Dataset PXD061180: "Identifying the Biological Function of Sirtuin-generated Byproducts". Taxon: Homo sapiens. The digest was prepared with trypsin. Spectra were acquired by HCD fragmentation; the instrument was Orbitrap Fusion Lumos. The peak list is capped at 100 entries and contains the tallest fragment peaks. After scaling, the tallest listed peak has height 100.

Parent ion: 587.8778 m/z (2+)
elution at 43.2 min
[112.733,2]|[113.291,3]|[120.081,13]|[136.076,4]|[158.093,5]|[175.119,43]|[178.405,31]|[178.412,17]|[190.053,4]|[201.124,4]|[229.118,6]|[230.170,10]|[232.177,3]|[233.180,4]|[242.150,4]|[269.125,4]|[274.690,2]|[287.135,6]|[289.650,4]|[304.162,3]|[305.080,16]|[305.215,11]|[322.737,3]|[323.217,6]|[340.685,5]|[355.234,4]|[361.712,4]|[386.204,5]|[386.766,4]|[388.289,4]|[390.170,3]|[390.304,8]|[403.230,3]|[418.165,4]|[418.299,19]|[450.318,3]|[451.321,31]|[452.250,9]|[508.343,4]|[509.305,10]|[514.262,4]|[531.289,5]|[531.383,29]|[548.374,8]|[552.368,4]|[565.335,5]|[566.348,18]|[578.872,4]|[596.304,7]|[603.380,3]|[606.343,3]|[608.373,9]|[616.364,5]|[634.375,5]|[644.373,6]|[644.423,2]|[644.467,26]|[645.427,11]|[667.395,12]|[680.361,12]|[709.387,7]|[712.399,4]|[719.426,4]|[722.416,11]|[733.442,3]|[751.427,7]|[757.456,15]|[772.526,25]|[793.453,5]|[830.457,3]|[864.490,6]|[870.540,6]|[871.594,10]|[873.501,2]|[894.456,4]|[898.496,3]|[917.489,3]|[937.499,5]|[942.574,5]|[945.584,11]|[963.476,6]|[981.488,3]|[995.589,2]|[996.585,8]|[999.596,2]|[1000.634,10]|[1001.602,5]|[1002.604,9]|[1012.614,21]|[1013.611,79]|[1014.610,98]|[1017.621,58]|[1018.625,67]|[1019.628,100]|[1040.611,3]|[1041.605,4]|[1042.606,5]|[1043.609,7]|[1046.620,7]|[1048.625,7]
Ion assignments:
y1 +R: 175.119
y2 +E: 304.162
y3 +V: 403.230
y4 +Q: 531.289
y5 +I: 644.373
y6 +L: 757.456
b1 +[+304.2071]-L: 418.299
b2 +L: 531.383
b3 +I: 644.467
b4 +Q: 772.526
b5 +V: 871.594
b6 +E: 1000.634
y1-NH3: 158.093
y2-NH3: 287.135
y3-NH3: 386.204
y4-NH3: 514.262
a1: 390.304
precursor-H2O++: 578.872
whole tag: 305.215
Match: [+304.2071]-LLIQVER - 99%
Theoretical neutral mass: 1173.7406 Da
Error: +0.4 ppm
Backbone bonds with an ion: 6 of 6
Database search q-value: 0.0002
From protein: Intermembrane lipid transfer protein VPS13A (VPS13A, Q96RL7)
Species: Homo sapiens
Order not fixed by the main ion series: none
Probably co-isolated: [+304.2071]-M[+15.9949]IDVDSLTDK[+304.2071] [z=3] - y1 451.321, b2 565.335, y2 566.348, y3 667.395, b3 680.361, b5 894.456, b6 981.488